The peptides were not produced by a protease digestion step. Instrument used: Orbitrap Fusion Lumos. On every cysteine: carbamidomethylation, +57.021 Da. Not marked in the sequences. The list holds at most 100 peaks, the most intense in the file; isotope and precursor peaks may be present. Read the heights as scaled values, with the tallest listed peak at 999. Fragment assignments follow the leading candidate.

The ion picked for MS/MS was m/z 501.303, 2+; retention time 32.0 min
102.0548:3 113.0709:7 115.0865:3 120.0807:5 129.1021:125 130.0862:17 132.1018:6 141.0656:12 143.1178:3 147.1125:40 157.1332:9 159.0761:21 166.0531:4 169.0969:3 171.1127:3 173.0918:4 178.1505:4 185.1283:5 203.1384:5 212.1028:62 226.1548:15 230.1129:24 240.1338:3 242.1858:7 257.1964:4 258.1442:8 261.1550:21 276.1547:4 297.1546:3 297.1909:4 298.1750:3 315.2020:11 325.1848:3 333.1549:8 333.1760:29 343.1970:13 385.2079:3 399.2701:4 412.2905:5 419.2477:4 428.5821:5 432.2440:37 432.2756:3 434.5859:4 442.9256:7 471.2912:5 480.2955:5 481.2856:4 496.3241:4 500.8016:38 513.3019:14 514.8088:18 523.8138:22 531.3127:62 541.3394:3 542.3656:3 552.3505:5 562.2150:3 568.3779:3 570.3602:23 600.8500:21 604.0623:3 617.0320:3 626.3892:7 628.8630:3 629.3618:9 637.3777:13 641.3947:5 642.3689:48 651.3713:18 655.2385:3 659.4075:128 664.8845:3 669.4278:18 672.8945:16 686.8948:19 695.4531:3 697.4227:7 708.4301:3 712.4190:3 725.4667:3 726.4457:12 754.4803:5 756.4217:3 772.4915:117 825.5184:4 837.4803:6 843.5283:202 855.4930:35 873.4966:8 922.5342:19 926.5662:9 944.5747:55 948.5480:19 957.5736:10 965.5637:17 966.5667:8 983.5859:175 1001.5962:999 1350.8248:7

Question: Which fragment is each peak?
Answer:
immonium E	102.05
y(1)-H2O+	129.10
y(1)-NH3+	130.09
b(2)-H2O+	141.07
y(1)+	147.11
b(2)+	159.08
b(3)-H2O+	212.10
b(3)+	230.11
y(2)-H2O+	258.14
y(2)+	276.15
a(4)+	315.20
b(4)-H2O+	325.18
y(3)+	333.18
b(4)+	343.20
internal-VVGE	385.21
internal-ALKV	412.29
b(9)-H2O++	419.25
y(4)+	432.24
b(5)+	471.29
y(5)-H2O+	513.30
y(5)+	531.31
a(6)+	542.37
b(6)-H2O+	552.35
b(6)+	570.36
y(6)-H2O+	641.39
y(6)+	659.41
b(7)+	669.43
b(8)+	726.45
y(7)-H2O+	754.48
y(7)+	772.49
y(8)-H2O+	825.52
b(9)-H2O+	837.48
y(8)+	843.53
b(9)+	855.49
y(9)-H2O+	926.57
y(9)+	944.57
parent+	1001.60

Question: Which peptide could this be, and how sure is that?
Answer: GTALKVVGEK (0.99)